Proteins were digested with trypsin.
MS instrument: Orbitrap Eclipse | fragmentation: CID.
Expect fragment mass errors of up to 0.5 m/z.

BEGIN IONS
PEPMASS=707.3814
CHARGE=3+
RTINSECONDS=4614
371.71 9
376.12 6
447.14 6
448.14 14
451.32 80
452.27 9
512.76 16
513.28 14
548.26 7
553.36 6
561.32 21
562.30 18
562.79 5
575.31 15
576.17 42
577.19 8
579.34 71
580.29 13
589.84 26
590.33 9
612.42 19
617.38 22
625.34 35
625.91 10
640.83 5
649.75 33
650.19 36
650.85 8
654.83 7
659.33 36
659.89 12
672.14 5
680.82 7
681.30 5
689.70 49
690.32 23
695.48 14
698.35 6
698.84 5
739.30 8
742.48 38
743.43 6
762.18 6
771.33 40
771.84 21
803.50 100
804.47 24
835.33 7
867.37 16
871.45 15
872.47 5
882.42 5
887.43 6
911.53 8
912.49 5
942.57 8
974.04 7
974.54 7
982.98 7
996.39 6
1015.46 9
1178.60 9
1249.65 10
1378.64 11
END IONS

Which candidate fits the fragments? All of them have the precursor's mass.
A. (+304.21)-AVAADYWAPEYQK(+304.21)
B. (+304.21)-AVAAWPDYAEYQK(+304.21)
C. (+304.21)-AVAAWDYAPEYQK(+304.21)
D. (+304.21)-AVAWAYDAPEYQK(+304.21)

Choice B ((+304.21)-AVAAWPDYAEYQK(+304.21)). A count of matched b and y ions gives 10 for A, 15 for B, 12 for C and 11 for D.

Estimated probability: 0.99
Ion assignments: y3++ (371.71) | b1+ (376.12) | y1+ (451.32) | y1+ isotope (452.27) | y6++ (553.36) | y2-H2O+ (561.32) | y2+ (579.34) | y2+ isotope (580.29) | b8++ (589.84) | b4+ (617.38) | b9++ (625.34) | y8++ (659.33) | b10-H2O++ (680.82) | b10++ (689.70) | y3+ (742.48) | b11++ (771.33) | b5+ (803.50) | b5+ isotope (804.47) | b12++ (835.33) | y4+ (871.45) | y4+ isotope (872.47) | b6-H2O+ (882.42) | y5+ (942.57) | b7+ (1015.46) | b8+ (1178.60) | b9+ (1249.65) | b10+ (1378.64)